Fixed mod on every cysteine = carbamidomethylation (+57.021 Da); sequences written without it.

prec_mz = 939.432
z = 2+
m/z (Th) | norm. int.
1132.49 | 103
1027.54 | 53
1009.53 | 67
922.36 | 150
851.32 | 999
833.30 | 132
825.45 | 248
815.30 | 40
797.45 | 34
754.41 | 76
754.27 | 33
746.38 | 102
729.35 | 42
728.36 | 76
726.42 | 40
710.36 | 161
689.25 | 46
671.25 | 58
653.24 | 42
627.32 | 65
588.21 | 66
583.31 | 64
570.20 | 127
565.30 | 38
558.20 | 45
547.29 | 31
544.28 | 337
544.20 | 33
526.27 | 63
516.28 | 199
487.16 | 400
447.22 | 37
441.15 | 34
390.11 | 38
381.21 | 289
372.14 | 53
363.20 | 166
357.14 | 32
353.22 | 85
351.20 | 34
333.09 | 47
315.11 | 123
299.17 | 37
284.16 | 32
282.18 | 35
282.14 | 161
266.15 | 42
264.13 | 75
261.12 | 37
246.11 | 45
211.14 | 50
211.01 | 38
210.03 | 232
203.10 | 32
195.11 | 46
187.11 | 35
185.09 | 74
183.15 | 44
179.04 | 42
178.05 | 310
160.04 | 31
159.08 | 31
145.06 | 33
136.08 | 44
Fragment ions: 136.08 [imm Y]; 145.06 [y2-H2O]; 185.09 [b2-H2O]; 203.10 [b2]; 246.11 [y3-H2O]; 266.15 [internal-PSV-H2O]; 282.14 [b3-H2O]; 284.16 [internal-PSV]; 315.11 [internal-PGC]; 333.09 [internal-CGD]; 372.14 [internal-PGCG]; 381.21 [internal-PPSV]; 390.11 [internal-GCGD]; 447.22 [internal-PSVY]; 487.16 [internal-PGCGD]; 544.28 [internal-PPSVY]; 565.30 [b6-H2O]; 583.31 [b6]; 588.21 [internal-PGCGDT]; 728.36 [b7-H2O]; 746.38 [b7]; 754.27 [y8]; 833.30 [y9-H2O]; 851.32 [y9]; 922.36 [y10]; 1009.53 [b10-H2O]; 1027.54 [b10]; 1132.49 [y12]
Peptide: TTPPSVYPLAPGCGDTTGS
Match confidence: 90%
Modified residues: only the fixed ones
Matched intensity: 57%
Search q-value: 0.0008
Measured neutral mass: 1876.849 Da
Cleavage: one end was not made by the enzyme

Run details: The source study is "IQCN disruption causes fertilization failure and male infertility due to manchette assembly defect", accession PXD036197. Species sampled: Mus musculus. Sample details: strain: C57BL/6J; material: testis; time: 8 weeks of age; extract: calmodulin immunoprecipitation eluate. Proteins were cut into peptides with trypsin. Instrument = Q Exactive HF. Charge deconvolution was applied to those fragments whose charge was readable.